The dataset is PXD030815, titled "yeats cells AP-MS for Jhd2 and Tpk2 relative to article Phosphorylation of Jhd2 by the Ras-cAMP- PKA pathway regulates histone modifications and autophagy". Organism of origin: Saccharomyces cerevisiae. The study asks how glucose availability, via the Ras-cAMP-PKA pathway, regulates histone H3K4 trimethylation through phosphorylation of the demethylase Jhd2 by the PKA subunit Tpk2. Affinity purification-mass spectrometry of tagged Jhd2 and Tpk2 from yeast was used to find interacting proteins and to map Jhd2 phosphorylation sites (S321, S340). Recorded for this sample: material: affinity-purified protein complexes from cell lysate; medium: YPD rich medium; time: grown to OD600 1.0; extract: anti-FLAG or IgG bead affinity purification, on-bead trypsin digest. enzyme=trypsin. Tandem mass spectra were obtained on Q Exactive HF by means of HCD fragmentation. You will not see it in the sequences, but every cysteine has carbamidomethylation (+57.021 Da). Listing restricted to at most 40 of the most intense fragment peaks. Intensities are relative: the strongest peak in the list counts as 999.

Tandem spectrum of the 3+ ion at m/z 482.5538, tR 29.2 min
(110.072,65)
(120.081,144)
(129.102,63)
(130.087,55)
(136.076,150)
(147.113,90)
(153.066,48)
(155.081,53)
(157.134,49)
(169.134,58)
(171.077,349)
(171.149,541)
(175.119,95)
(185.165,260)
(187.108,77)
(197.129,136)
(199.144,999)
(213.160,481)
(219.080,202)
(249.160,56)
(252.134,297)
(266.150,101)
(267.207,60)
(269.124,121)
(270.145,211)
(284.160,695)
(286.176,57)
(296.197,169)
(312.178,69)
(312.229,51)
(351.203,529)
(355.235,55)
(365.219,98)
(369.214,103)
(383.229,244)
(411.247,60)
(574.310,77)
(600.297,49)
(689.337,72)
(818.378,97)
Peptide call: DMPGNIEDYVHR
Confidence: very likely, 90%
Modified residues: none
Elemental formula: C61H92N18O21S
Bonds covered: 7 of 11
Source protein: ATP-dependent RNA helicase DBP2 (DBP2, P24783)
Taxon: Saccharomyces cerevisiae
Precursor neutral mass: 1444.640 Da
Termini: one end was not made by the enzyme
Ions assigned:
(110.072,65) "immonium H"
(120.081,144) "?"
(129.102,63) "?"
(130.087,55) "?"
(136.076,150) "immonium Y"
(147.113,90) "?"
(153.066,48) "?"
(155.081,53) "?"
(157.134,49) "?"
(169.134,58) "?"
(171.077,349) "?"
(171.149,541) "?"
(175.119,95) "y1"
(185.165,260) "?"
(187.108,77) "?"
(197.129,136) "?"
(199.144,999) "?"
(213.160,481) "?"
(219.080,202) "a2"
(249.160,56) "?"
(252.134,297) "?"
(266.150,101) "?"
(267.207,60) "?"
(269.124,121) "?"
(270.145,211) "?"
(284.160,695) "?"
(286.176,57) "?"
(296.197,169) "?"
(312.178,69) "y2"
(312.229,51) "?"
(351.203,529) "?"
(355.235,55) "?"
(365.219,98) "?"
(369.214,103) "?"
(383.229,244) "?"
(411.247,60) "y3"
(574.310,77) "y4"
(600.297,49) "y10^2+"
(689.337,72) "y5"
(818.378,97) "y6"